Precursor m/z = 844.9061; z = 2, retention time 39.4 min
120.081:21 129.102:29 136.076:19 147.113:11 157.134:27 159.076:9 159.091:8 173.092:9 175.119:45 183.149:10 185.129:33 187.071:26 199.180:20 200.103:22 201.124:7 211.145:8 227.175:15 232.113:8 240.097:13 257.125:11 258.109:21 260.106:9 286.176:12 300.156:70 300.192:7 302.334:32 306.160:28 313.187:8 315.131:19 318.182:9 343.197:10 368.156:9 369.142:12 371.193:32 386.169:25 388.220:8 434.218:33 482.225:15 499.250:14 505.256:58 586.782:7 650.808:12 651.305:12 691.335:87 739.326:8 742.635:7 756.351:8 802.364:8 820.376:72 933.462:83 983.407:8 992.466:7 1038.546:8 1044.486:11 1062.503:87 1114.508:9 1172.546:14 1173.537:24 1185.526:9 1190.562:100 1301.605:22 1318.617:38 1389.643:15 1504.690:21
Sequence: IADAQQELEWAQMR
Assignment confidence: very strong
Competing matches: none
Modifications: none | Precursor mass error: -0.7 ppm | Explained intensity: 79% | Bond coverage: 12 of 13 | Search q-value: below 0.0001
Identified fragments: y1 at 175.119 | y2 at 306.160 | y3 at 434.218 | y4 at 505.256 | y5 at 691.335 | y6 at 820.376 | y7 at 933.462 | y8 at 1062.503 | y9 at 1190.562 | y10 at 1318.617 | y12 at 1504.690 | b2 at 185.129 | b3 at 300.156 | b4 at 371.193 | b5 at 499.250 | b7 at 756.351 | y6-H2O at 802.364 | y8-H2O at 1044.486 | y9-H2O at 1172.546 | y9-NH3 at 1173.537 | y9-H2O^2+ at 586.782 | y10-NH3 at 1301.605 | y10-H2O^2+ at 650.808 | y10-NH3^2+ at 651.305 | b5-NH3 at 482.225 | b7-NH3 at 739.326 | a2 at 157.134 | a4 at 343.197 | int. AD-CO at 159.076 | int. AD at 187.071 | int. AQ at 200.103 | int. QM-CO at 232.113 | int. QE-H2O at 240.097 | int. QQ at 257.125 | int. QE at 258.109 | int. QM at 260.106 | int. DAQ at 315.131 | int. QQE-H2O at 368.156 | int. QQE at 386.169 | W immonium at 159.091

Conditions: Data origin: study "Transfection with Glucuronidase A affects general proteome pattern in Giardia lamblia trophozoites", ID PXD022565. The biological source of the sample is Giardia duodenalis assemblage B. Conditions of this sample: strain: WBC6; material: trophozoites; genotype: wild type (untransfected); medium: modified TYI-S-33. Proteins were proteolysed with trypsin. Run on Q Exactive HF, fragmented with HCD.